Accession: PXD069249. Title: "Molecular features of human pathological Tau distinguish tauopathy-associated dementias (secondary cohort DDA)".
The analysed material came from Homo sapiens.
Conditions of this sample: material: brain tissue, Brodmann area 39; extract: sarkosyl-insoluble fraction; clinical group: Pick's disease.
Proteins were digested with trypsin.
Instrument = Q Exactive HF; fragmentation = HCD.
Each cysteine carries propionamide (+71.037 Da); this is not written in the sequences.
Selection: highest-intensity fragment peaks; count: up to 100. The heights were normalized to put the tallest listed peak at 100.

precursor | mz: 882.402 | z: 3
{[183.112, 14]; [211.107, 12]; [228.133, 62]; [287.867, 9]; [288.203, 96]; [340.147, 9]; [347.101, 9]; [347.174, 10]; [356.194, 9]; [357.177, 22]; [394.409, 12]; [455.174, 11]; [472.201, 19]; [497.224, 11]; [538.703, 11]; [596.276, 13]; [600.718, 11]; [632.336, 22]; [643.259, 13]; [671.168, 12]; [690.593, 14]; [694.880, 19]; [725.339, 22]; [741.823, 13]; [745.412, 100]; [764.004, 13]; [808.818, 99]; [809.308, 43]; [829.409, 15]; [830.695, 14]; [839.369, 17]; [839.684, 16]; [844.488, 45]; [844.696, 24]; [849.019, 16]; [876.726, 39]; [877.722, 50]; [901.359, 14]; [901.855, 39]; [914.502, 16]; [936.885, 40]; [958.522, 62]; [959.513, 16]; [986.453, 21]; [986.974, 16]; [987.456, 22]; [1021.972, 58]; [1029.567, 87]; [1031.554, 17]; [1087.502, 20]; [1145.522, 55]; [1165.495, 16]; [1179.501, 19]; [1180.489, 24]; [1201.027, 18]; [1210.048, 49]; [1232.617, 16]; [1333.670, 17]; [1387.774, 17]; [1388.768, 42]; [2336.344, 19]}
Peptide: LNEDMACSVAGITSDANVLTNELR, carrying a calcium ion in place of two protons (+37.947 Da) at an undetermined site, 0.40
Observed mass: 2644.184 Da
Identified fragments:
211.107 → b2-NH3
228.133 → b2
288.203 → y2
340.147 → b3-NH3
357.177 → b3
455.174 → b4-NH3
472.201 → b4
632.336 → y5
745.412 → y6
844.488 → y7
876.726 → prec-NH3³⁺
958.522 → y8
986.453 → y18²⁺
1021.972 → y19²⁺
1029.567 → y9
1087.502 → y20²⁺
1165.495 → y10-NH3
1201.027 → y22-NH3²⁺